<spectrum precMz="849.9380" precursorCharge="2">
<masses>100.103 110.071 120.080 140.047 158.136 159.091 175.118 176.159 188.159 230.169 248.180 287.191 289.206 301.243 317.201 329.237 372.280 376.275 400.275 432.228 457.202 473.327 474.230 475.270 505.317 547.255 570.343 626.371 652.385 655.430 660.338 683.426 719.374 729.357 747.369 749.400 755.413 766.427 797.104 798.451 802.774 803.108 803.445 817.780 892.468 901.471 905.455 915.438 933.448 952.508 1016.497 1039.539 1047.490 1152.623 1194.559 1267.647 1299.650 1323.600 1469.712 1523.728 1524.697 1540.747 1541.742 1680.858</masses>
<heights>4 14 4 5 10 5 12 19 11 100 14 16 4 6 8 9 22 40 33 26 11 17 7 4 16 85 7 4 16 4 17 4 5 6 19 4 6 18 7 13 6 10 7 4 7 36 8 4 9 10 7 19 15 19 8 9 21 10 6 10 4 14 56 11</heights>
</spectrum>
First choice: (tmt)-SDDISWNFEK(tmt), 0.99
Chemical formula: C71[13C]8H117N15[15N]2O24
Intensity explained: 52%
Cleavages seen: 9 of 9
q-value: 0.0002
Protein: Glutathione peroxidase (NEMVEDRAFT_v1g238222, A7RH41)
Observed mass: 1697.861 Da
Order not shown by the fragments: none
Fragment annotation:
- 230.169: intact tag
- 547.255: b3
- 376.275: y1
- 432.228: b2
- 1039.539: y6
- 747.369: b5
- 1152.623: y7
- 766.427: y4
- 660.338: b4
- 505.317: y2
- 652.385: y3
- 1047.490: b7
- 952.508: y5
- 1323.600: b9
- 1267.647: y8
- 933.448: b6
- 1194.559: b8
- 905.455: a6
- 317.201: b1
- 729.357: b5-H2O
- 159.091: W immonium
- 719.374: a5
- 120.080: F immonium
- 289.206: a1
- 749.400: y4-NH3
- 915.438: b6-H2O

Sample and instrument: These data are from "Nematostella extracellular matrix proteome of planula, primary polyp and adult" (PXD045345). The sample was taken from Nematostella vectensis. Experimental condition: material: decellularized mesoglea (extracellular matrix). Digestion of the proteins employed trypsin. The mass spectrometer was Q Exactive.